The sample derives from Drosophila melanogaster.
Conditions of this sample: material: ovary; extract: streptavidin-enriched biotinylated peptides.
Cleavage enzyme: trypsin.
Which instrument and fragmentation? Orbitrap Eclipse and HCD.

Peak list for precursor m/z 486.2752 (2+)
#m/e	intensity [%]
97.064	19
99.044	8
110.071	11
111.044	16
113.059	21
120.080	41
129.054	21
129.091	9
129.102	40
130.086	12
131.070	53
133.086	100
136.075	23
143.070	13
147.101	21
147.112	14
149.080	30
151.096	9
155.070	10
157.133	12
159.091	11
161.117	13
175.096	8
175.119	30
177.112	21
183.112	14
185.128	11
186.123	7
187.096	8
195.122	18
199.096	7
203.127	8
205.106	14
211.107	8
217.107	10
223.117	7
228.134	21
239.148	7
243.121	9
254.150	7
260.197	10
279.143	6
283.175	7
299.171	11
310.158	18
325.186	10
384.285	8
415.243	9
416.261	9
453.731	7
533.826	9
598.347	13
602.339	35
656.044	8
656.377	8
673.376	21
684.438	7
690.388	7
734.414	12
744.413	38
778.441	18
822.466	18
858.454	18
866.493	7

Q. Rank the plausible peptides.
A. {"LNAAWLQR": "near certain, 99%"}

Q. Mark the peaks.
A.
- 175.119: y1
- 416.261: y3
- 602.339: y4
- 673.376: y5
- 744.413: y6
- 858.454: y7
- 228.134: b2
- 299.171: b3
- 211.107: b2-17
- 159.091: imm W

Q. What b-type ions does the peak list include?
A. b2 and b3.

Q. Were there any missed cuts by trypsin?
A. Count: 0.

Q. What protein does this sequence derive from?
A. Puromycin-sensitive aminopeptidase (Psa-RC, E8NH92), residues 1055 to 1062 (other genes whose proteins hold it: 3).